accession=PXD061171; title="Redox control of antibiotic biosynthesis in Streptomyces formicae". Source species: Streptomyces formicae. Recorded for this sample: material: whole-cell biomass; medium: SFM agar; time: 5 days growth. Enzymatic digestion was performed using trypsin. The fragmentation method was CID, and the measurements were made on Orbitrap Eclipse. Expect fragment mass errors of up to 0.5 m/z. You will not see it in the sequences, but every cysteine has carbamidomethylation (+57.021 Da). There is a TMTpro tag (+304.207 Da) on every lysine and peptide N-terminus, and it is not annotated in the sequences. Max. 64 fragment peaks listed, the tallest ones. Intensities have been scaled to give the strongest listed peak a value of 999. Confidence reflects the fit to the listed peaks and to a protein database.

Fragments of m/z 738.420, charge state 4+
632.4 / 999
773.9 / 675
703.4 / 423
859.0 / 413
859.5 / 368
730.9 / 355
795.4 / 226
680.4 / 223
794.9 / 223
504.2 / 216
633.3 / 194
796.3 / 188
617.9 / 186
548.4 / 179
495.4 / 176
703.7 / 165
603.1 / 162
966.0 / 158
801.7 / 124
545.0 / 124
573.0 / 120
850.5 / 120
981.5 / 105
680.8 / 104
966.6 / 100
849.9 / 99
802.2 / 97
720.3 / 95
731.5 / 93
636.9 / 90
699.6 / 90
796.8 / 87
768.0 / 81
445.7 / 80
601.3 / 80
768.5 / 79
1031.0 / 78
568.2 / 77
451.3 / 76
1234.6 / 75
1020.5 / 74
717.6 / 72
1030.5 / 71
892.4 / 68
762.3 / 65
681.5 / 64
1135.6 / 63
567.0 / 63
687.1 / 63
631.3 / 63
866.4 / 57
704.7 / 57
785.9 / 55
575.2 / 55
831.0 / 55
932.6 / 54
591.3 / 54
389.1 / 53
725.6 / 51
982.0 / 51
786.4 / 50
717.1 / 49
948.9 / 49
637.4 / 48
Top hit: DLVPYQDVQQTSALVVWRPK, high, 99%
Modified residues: only the fixed ones
Elemental formula: C123[13C]14H218N30[15N]4O37
Calculated mass: 2949.6573 Da
Cleavages seen: 14 of 19
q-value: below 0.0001
Protein match: HspR, transcriptional repressor of DnaK operon (KY5_4235, A0A291QCR4)
Protein positions: 130-149
Interpreted peaks: 445.7 -> y4++; 451.3 -> y1+; 495.4 -> y5++; 545.0 -> y6++; 548.4 -> y2+; 632.4 -> b3+; 633.3 -> b3+ M+1; 636.9 -> y8++; 680.4 -> y9++; 730.9 -> y10++; 773.9 -> y17+++; 795.4 -> y11++; 796.8 -> b11++; 831.0 -> b12-H2O++; 859.0 -> y12++; 866.4 -> b13-H2O++; 892.4 -> b5+; 966.0 -> y14++; 981.5 -> b15++; 1020.5 -> b6+; 1031.0 -> b16++; 1135.6 -> b7+; 1234.6 -> b8+